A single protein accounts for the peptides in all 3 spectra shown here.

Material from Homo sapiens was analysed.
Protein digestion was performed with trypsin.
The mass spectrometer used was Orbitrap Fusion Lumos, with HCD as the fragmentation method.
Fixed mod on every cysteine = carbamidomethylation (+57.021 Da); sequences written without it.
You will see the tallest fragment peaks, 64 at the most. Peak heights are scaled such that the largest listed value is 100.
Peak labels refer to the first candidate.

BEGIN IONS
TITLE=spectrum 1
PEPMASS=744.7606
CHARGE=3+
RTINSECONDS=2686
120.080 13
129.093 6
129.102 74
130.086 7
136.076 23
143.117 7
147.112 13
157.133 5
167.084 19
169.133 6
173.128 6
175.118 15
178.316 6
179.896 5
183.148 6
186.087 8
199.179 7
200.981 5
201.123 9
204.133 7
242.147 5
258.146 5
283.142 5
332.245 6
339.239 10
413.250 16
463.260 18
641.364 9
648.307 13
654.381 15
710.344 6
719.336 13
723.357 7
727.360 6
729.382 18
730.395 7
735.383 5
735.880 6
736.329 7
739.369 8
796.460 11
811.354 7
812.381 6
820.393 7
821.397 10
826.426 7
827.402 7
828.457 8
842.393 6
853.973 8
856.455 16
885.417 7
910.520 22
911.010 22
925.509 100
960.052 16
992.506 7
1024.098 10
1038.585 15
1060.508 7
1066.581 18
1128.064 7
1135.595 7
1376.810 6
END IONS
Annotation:
175.118,y1
729.382,y7
828.457,y8
925.509,y9
463.260,y9 2+
1038.585,y10
1376.810,y13
796.460,y16 2+
853.973,y17 2+
910.520,y18 2+
960.052,y19 2+
1024.098,y20 2+
186.087,b2
413.250,b4
641.364,b6
856.455,b9
1066.581,b11
654.381,b13 2+
339.239,internal-PIK
Best match: GQKVLDSGAPIKIPVGPETLGR
Match confidence: 99%
Next best: -

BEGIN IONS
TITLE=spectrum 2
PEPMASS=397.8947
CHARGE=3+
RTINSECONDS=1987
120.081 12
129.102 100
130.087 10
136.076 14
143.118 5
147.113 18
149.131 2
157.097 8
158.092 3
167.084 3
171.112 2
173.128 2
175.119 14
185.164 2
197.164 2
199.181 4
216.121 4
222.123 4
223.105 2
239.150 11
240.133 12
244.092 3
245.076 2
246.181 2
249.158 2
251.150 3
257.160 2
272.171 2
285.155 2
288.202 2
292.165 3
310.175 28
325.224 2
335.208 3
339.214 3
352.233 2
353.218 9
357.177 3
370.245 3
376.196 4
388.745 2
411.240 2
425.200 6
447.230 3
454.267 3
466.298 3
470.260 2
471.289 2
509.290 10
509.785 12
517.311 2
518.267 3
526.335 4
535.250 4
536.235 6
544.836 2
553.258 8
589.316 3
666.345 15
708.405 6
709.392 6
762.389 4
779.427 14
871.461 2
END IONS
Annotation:
147.113,y1
310.175,y2
425.200,y3
553.258,y4
666.345,y5
779.427,y6
454.267,y7 2+
157.097,b2
285.155,b3
526.335,b5
130.087,y1-NH3
292.165,y2-H2O
535.250,y4-H2O
536.235,y4-NH3
509.290,y8-H2O 2+
509.785,y8-NH3 2+
129.102,a2
257.160,a3
244.092,internal-QD
357.177,internal-LQD
370.245,internal-QKI
470.260,internal-ILQD
136.076,imm Y
Best match: GVQKILQDYK
Match confidence: 99%
Next best: -

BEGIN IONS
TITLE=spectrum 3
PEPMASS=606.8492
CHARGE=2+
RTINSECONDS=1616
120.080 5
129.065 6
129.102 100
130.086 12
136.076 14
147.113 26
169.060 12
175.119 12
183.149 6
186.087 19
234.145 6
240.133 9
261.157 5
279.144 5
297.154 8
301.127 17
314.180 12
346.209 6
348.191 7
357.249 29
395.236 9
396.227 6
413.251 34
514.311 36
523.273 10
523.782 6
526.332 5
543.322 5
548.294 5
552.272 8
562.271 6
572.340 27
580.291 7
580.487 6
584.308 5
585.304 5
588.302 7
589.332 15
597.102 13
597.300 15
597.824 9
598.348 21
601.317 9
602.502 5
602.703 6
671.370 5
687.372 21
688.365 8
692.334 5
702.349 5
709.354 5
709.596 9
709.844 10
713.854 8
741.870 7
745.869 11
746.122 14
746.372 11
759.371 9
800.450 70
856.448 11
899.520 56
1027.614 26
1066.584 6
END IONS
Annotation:
147.113,y1
357.249,y3
572.340,y6
687.372,y7
800.450,y8
899.520,y9
1027.614,y10
514.311,y10 2+
186.087,b2
314.180,b3
413.251,b4
526.332,b5
856.448,b9
1066.584,b11
129.102,y1-H2O
130.086,y1-NH3
169.060,b2-NH3
297.154,b3-NH3
395.236,b4-H2O
396.227,b4-NH3
129.065,internal-GA
Best match: GQKVLDSGAPIK
Match confidence: 99%
Next best: -

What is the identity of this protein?
ATP synthase F(1) complex subunit beta, mitochondrial (ATP5F1B, P06576).

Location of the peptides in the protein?
GQKVLDSGAPIK (122-133), GQKVLDSGAPIKIPVGPETLGR (122-143), GVQKILQDYK (423-432).

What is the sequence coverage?
They cover 32 of 529 residues (6%).